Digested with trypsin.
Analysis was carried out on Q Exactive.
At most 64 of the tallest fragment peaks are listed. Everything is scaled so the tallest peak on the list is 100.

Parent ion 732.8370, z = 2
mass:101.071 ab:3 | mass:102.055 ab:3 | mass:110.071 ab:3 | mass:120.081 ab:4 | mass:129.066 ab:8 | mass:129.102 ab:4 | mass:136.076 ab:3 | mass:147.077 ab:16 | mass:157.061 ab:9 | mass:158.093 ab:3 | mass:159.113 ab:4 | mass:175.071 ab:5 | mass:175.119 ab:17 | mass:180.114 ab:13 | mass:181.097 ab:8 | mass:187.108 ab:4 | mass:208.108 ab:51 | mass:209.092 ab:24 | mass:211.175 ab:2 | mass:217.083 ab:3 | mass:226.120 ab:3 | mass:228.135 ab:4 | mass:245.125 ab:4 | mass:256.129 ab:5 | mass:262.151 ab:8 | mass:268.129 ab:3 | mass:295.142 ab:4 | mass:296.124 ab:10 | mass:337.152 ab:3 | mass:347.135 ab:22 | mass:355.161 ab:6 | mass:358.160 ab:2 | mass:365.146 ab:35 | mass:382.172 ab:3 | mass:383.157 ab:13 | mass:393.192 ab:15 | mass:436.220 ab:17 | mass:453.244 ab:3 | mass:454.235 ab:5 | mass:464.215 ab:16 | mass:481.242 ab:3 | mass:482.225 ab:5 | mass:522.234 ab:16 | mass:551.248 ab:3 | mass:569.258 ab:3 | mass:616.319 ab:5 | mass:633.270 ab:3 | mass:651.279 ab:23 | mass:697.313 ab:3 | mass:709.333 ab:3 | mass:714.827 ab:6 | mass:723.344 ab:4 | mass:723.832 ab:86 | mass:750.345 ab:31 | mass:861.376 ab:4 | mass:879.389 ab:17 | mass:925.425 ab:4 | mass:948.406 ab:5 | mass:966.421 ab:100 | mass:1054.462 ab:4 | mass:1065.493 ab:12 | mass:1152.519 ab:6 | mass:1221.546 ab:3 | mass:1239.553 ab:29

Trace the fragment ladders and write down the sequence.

Converting the precursor at m/z 732.8370 (2+) to neutral mass gives 1463.659 Da.

We read the y series from the C-terminus, starting from water plus a proton (19.018):
y1 175.119: +156.101 = R
y2 262.151: +87.032 = S
y3 393.192: +131.041 = M
y4 522.234: +129.042 = E
y5 651.279: +129.045 = E
y6 750.345: +99.066 = V
y7 879.389: +129.044 = E
y8 966.421: +87.032 = S
y9 1065.493: +99.072 = V
y10 1152.519: +87.026 = S
y11 1239.553: +87.034 = S
Delta (MH+ - last y): 225.11 = a gap (could be P + Q, in either order)

So far the sequence reads <225.11>SSVSEVEEMSR, with masses in place of the unread parts.

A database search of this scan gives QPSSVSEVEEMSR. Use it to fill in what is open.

QP accounts for the 225.11 gap (calc. 225.111).
Calculated mass 1463.656 Da; observed 1463.659 Da.

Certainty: almost certain, 99%
Ions assigned:
ion	m/z
a1+	101.071
Imm-E	102.055
internal SS-CO	147.077
internal SS-H2O	157.061
y1-NH3+	158.093
internal SV-CO	159.113
internal SS	175.071
y1+	175.119
internal SV	187.108
b2-H2O+	208.108
b2-NH3+	209.092
internal SE	217.083
b2+	226.120
y2-NH3+	245.125
y2+	262.151
b3-H2O+	295.142
b3-NH3+	296.124
internal EVE	358.160
b4-H2O+	382.172
b4-NH3+	383.157
y3+	393.192
b5-H2O+	481.242
b5-NH3+	482.225
y4+	522.234
b6-NH3+	569.258
y5-H2O+	633.270
y5+	651.279
b7-H2O+	697.313
precursor-H2O++	723.832
y6+	750.345
y7-H2O+	861.376
y7+	879.389
b9-H2O+	925.425
y8-H2O+	948.406
y8+	966.421
b10-H2O+	1054.462
y9+	1065.493
y10+	1152.519
y11-H2O+	1221.546
y11+	1239.553